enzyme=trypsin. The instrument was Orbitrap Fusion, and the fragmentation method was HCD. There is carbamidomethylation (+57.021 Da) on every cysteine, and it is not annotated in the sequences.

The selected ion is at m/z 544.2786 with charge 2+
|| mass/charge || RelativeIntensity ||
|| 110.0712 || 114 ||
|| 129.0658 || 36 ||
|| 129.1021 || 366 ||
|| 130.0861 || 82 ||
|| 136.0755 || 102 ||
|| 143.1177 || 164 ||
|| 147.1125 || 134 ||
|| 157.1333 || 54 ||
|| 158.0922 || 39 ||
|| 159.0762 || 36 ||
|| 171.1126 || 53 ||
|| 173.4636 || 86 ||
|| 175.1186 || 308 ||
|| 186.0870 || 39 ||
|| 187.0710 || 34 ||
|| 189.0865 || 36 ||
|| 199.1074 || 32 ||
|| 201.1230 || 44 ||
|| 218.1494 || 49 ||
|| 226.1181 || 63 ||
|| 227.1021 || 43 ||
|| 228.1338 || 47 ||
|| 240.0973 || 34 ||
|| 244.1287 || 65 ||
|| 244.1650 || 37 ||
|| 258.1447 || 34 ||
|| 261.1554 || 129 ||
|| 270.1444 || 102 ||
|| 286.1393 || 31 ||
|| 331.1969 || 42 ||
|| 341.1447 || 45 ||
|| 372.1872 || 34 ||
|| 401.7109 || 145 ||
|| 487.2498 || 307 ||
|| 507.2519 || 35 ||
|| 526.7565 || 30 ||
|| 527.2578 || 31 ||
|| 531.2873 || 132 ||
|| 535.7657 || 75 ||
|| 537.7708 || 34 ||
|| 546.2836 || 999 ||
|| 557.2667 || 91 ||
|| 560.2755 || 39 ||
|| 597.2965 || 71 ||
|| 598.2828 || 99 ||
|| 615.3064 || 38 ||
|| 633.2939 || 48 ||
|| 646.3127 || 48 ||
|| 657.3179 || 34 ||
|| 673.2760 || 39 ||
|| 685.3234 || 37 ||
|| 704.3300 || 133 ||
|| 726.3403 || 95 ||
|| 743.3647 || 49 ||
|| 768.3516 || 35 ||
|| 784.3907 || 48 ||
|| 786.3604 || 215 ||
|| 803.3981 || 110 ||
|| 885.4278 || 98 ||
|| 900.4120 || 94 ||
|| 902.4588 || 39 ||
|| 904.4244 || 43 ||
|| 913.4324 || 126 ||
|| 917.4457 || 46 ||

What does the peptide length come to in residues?
Residue count: 9.

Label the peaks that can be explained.
mz,ion
175.1186,y1 +R
531.2873,y4 +QVE
646.3127,y5 +D
401.7109,y6++ +R
917.4457,y7 +D
171.1126,b2 +GI
286.1393,b3 +D
557.2667,b5 +RD
685.3234,b6 +Q
784.3907,b7 +V
913.4324,b8 +E
158.0922,y1-NH3
900.4120,y7-NH3
507.2519,y8-NH3++
143.1177,a2
258.1447,a3
535.7657,precursor-NH3++

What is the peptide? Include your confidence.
{"GIDRDQVER": "99%"}

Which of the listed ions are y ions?
y1, y4, y5, y6 and y7.

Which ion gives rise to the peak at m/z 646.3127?
For m/z 646.3127, the assignment is y5: the last 5 residues (DQVER), charge 1+.